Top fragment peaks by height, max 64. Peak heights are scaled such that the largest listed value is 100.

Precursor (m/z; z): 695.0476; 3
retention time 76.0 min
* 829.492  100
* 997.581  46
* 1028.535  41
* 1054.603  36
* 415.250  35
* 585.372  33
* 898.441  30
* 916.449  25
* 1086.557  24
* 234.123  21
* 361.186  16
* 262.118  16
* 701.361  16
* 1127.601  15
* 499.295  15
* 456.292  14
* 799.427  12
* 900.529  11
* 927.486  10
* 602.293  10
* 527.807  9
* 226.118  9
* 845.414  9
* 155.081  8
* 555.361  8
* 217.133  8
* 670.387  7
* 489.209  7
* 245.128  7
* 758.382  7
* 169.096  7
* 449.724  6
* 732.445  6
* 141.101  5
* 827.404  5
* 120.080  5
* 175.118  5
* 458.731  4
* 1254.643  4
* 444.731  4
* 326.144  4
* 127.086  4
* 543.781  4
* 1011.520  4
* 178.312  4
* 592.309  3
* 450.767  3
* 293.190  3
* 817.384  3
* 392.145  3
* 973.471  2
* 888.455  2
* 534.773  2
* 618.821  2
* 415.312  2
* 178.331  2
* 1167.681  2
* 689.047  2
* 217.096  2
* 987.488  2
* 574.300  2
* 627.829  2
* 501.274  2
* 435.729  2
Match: STHYLVGSAIGPAPFPTIVR 99%
PTMs: none; Mass error: -2.5 ppm; Backbone bonds with an ion: 14 of 19; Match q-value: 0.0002; Observed mass: 2082.121 Da; Cleavage: one end was not made by the enzyme; Residues the ladder does not order: S1-H3, P16-V19
Explained peaks: {"120.080": "Imm-F", "127.086": "int GP-CO", "141.101": "int PA-CO", "155.081": "int GP", "169.096": "int PA", "175.118": "y1", "217.133": "int PF-CO", "226.118": "int GPA", "245.128": "int PF", "293.190": "y5²⁺", "326.144": "b3", "415.250": "y7²⁺", "449.724": "b9-H2O²⁺", "450.767": "y8²⁺", "458.731": "b9²⁺", "489.209": "b4", "499.295": "y9²⁺", "527.807": "y10²⁺", "534.773": "b11-H2O²⁺", "543.781": "b11²⁺", "574.300": "a5", "585.372": "y5", "592.309": "b12²⁺", "602.293": "b5", "618.821": "b13-H2O²⁺", "627.829": "b13²⁺", "689.047": "precursor-H2O³⁺", "701.361": "b6", "732.445": "y6", "758.382": "b7", "827.404": "b8-H2O", "829.492": "y7", "845.414": "b8", "888.455": "a9", "898.441": "b9-H2O", "900.529": "y8", "916.449": "b9", "997.581": "y9", "1011.520": "b10-H2O", "1054.603": "y10", "1086.557": "b11", "1167.681": "y11", "1254.643": "b13"}

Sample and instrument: Species listed for the study: Yarrowia lipolytica and Rhodotorula toruloides. The proteins had been digested by trypsin. The fragments were produced by HCD.